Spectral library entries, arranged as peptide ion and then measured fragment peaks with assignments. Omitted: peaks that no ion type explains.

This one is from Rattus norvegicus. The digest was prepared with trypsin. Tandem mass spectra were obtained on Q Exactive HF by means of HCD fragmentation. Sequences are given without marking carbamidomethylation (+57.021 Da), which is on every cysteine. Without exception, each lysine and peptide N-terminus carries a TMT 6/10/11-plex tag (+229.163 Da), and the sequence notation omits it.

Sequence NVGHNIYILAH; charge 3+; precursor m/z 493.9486
m/z 110.072: 1000 (Imm-H)
m/z 136.076: 74 (Imm-Y)
m/z 156.077: 851 (y1)
m/z 209.104: 64 (y2-H2O)
m/z 227.114: 227 (y2)
m/z 230.171: 186 (intact tag)
m/z 249.160: 51 (int(IY-CO))
m/z 277.156: 71 (int(IY))
m/z 319.185: 269 (b4²⁺)
m/z 340.200: 92 (y3)
m/z 344.212: 78 (b1)
m/z 376.207: 602 (b5²⁺)
m/z 390.240: 53 (int(IYI))
m/z 415.290: 32 (a2)
m/z 432.750: 260 (b6²⁺)
m/z 443.283: 85 (b2)
m/z 453.283: 47 (y4)
m/z 500.303: 444 (b3)
m/z 505.768: 45 (b7-NH3²⁺)
m/z 514.281: 178 (b7²⁺)
m/z 570.822: 35 (b8²⁺)
m/z 616.347: 74 (y5)
m/z 637.367: 92 (b4)
m/z 751.405: 33 (b5)
Confidence: 0.99

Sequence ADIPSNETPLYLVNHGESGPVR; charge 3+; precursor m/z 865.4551
m/z 102.055: 127 (Imm-E)
m/z 110.072: 176 (Imm-H)
m/z 136.076: 262 (Imm-Y)
m/z 175.119: 176 (y1)
m/z 183.149: 250 (int(IP-CO))
m/z 211.144: 313 (int(IP))
m/z 230.171: 100 (intact tag)
m/z 244.093: 91 (int(NE))
m/z 252.110: 71 (int(NH))
m/z 299.137: 74 (int(PSN))
m/z 374.208: 300 (int(PLY))
m/z 416.235: 521 (b2)
m/z 419.712: 197 (y8²⁺)
m/z 428.179: 120 (int(PSNE))
m/z 428.260: 96 (y4)
m/z 476.736: 149 (y9²⁺)
m/z 487.292: 115 (int(PLYL))
m/z 515.294: 256 (y5)
m/z 526.270: 91 (y10²⁺)
m/z 582.810: 85 (y11²⁺)
m/z 644.336: 86 (y6)
m/z 664.344: 192 (y12²⁺)
m/z 701.359: 598 (y7)
m/z 713.404: 193 (b5)
m/z 769.411: 471 (y14²⁺)
m/z 809.433: 320 (b6-H2O)
m/z 819.933: 109 (y15²⁺)
m/z 827.448: 349 (b6)
m/z 838.418: 472 (y8)
m/z 859.783: 243 (precursor-NH3³⁺)
m/z 935.436: 90 (y9-NH3)
m/z 952.461: 890 (y9)
m/z 956.488: 447 (b7)
m/z 1033.521: 83 (y19²⁺)
m/z 1039.528: 252 (b8-H2O)
m/z 1051.530: 622 (y10)
m/z 1057.538: 1000 (b8)
m/z 1164.615: 470 (y11)
m/z 1267.679: 215 (b10)
m/z 1327.681: 359 (y12)
m/z 1430.730: 77 (b11)
m/z 1440.768: 83 (y13)
m/z 1537.820: 505 (y14)
Confidence: 0.99

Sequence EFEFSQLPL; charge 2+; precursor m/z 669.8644
m/z 101.072: 80 (Imm-Q)
m/z 102.056: 54 (Imm-E)
m/z 120.081: 342 (Imm-F)
m/z 211.144: 45 (y2-H2O)
m/z 229.155: 1000 (y2)
m/z 506.280: 38 (b2)
m/z 635.324: 255 (b3)
m/z 754.396: 41 (a4)
m/z 782.388: 149 (b4)
m/z 851.416: 70 (b5-H2O)
m/z 869.427: 89 (b5)
m/z 969.485: 81 (a6)
m/z 979.478: 102 (b6-H2O)
m/z 997.486: 386 (b6)
m/z 1110.559: 142 (b7)
Confidence: 0.99